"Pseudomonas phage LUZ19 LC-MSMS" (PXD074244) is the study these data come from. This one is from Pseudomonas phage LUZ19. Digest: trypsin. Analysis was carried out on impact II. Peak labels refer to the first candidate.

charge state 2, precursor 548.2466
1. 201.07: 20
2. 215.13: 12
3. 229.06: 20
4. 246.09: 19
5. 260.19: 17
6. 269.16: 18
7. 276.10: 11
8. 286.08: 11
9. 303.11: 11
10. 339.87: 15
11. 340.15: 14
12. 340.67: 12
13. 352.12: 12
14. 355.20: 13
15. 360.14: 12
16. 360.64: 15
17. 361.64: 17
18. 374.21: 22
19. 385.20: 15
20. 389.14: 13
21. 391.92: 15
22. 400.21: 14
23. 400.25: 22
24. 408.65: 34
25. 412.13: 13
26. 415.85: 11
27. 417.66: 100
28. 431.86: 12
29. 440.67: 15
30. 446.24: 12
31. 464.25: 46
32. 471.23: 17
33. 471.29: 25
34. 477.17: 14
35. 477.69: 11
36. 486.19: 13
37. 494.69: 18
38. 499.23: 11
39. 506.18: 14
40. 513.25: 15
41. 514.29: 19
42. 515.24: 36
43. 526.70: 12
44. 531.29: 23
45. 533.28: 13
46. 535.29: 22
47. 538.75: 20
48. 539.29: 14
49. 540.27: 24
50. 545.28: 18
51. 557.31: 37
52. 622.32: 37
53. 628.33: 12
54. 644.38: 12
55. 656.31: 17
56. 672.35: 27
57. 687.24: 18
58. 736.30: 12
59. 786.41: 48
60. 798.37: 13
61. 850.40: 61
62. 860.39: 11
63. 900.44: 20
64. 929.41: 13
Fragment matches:
- b2-NH3, 229.06
- b2, 246.09
- y2, 260.19
- internal AGM[+15.9949], 276.10
- b3-NH3, 286.08
- b3, 303.11
- b4, 360.14
- y4-CH4SO, 400.25
- y4-H2O, 446.24
- y4, 464.25
- y5-CH4SO, 471.29
- y5, 535.29
- y6, 622.32
- y9, 850.40
- y10-CH4SO, 900.44
Rank 1: MNGGNSAGM[+15.9949]LK
Conf.: confident, 99%
Modifications: oxidation on M9
Formula: C42H74N14O16S2
Calculated monoisotopic mass: 1094.4849 Da
Precursor mass error: -5.7 ppm
Explained intensity: 27%
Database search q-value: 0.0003
Protein: Internal virion protein (gp36, A9J7C3)
Taxon: Pseudomonas phage
Observed mass: 1094.479 Da
Order not fixed by the main ion series: M1-N2, G8-M9, L10-K11